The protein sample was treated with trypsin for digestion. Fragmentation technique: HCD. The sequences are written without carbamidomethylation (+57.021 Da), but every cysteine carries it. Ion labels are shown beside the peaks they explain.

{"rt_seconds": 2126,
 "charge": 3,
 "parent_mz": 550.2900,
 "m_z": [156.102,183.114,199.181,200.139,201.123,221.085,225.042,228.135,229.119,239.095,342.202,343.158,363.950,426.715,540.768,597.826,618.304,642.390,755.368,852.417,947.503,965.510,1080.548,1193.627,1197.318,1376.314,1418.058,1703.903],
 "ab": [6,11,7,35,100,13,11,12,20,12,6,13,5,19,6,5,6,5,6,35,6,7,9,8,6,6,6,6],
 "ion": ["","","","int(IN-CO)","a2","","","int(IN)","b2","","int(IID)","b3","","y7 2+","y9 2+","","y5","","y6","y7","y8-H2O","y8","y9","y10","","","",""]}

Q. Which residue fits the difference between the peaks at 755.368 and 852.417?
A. Gap: 97.049 | Match: proline (P) | Residue mass: 97.053

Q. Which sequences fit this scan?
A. DINIIDIPHEDLNK, 99%

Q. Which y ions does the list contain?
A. y5, y6, y7, y8, y9 and y10.

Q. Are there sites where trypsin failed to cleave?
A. No, none.

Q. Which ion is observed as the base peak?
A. Ion a2 is the peak at m/z 201.123: the first 2 residues (DI), charge 1+, minus CO.

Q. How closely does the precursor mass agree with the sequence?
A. Error +0.8 ppm vs. calculated m/z 550.2895.